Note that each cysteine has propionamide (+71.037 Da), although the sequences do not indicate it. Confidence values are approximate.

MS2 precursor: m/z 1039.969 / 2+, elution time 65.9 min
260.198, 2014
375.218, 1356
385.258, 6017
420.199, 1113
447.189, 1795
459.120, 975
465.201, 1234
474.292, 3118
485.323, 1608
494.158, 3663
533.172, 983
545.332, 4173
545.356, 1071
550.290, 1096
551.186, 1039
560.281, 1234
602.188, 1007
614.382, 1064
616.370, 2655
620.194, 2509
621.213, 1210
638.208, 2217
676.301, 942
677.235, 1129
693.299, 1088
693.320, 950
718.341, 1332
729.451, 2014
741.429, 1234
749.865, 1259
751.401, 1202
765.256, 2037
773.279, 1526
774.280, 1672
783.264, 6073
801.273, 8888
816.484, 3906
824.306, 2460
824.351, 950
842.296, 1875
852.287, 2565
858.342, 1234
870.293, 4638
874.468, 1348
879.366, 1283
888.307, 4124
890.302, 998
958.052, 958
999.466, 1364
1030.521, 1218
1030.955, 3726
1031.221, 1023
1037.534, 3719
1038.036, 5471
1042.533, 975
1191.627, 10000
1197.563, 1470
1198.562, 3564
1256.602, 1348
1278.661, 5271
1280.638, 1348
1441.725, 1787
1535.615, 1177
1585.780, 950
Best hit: GSM(+15.99)SDGSYSPDYSLAAVDLK
Confidence: near certain
Competing matches: none
Calculated monoisotopic mass: 2077.9150 Da | Cleavages seen: 11 of 19 | Protein match: Dual specificity calcium/calmodulin-dependent 3',5'-cyclic nucleotide phosphodiesterase 1A (PDE1A, P54750) | Protein positions: 479-498 | Precursor neutral mass: 2077.923 Da
Fragment matches: y_2 (260.198), y_4 (474.292), y_5 (545.332), y_6 (616.370), y_7 (729.451), y_8 (816.484), y_11 (1191.627), y_12 (1278.661), y_13 (1441.725), y_15 (1585.780), b_5 (494.158), b_6 (551.186), b_7 (638.208), b_8 (801.273), b_9 (888.307), b_6-H2O (533.172), b_7-H2O (620.194), b_8-H2O (783.264), b_9-CH4SO (824.306), b_9-H2O (870.293), a_8 (773.279), p-H2O 2+ (1030.955)

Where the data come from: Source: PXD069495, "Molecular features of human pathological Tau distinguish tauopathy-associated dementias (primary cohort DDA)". Organism of origin: Homo sapiens. Conditions of this sample: material: cerebral cortex; clinical group: chronic traumatic encephalopathy; extract: sarkosyl-insoluble fraction. Proteolysis: trypsin. Spectrometer: timsTOF Pro.